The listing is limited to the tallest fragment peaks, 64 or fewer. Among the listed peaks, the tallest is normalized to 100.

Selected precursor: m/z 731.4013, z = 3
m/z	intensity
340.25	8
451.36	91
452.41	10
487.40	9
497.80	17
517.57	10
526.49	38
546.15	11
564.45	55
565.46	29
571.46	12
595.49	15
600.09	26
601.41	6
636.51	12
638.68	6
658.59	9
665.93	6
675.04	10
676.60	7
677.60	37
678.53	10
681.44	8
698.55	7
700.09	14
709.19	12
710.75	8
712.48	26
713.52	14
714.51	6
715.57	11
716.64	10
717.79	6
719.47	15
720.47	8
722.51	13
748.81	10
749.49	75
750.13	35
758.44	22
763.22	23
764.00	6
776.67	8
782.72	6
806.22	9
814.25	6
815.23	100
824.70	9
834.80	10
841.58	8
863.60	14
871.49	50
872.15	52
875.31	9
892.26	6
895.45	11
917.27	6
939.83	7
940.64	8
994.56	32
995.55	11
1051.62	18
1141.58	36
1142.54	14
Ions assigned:
451.36	y1 +K[+304.2071]
712.48	y3 +FN
841.58	y4 +E
1051.62	y6 +PL
526.49	y6²⁺
600.09	y7²⁺ +F
895.45	b6
994.56	b7 +V
497.80	b7²⁺
1141.58	b8 +F
571.46	b8²⁺
676.60	b10²⁺ +PL
713.52	y3 iso1
995.55	b7 iso1
1142.54	b8 iso1
Ranking:
#1 [+304.2071]-FDGDVGVFPLEFNK[+304.2071] (confidence 99%)
Formula: C91[13C]14H156N18[15N]4O28; Monoisotopic mass: 2191.1811 Da; Cleavages seen: 6 of 13; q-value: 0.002; Protein's organism: Homo sapiens

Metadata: The sample was obtained from Homo sapiens. Recorded for this sample: strain: HEK293T; material: cultured cells; extract: AHA-labelled newly synthesized proteins, streptavidin enrichment. The proteins had been digested by trypsin. Data were collected with CID fragmentation on Orbitrap Fusion Lumos. MS2 resolution: low (0.5 m/z tolerance).